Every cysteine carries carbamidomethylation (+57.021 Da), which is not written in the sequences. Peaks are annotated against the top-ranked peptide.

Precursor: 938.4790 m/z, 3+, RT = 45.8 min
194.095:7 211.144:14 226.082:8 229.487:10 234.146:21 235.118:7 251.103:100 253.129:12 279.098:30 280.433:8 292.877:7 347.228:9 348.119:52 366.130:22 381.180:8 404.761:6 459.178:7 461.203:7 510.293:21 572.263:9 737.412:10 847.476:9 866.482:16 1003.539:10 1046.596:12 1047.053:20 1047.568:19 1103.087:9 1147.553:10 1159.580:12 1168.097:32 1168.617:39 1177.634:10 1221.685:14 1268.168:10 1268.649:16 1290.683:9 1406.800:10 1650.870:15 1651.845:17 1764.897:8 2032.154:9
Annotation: a2 = 251.103, b3-H2O = 348.119, y20++ = 1168.097, b2 = 279.098, b3 = 366.130, y2 = 234.146, y4 = 510.293, y18++ = 1047.053, y14 = 1650.870, y10 = 1221.685, y20-NH3++ = 1159.580, y17++ = 1003.539, y22++ = 1268.168, y12 = 1406.800, y6 = 737.412, y3 = 347.228, b4-H2O = 461.203
Peptide call: DYSINQSELIEDGKELIENIYLSK (confidence 0.99)
Chemical formula: C124H197N29O45; Theoretical neutral mass: 2812.4018 Da

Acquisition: Peptides were produced with trypsin as the protease. Fragmentation by HCD.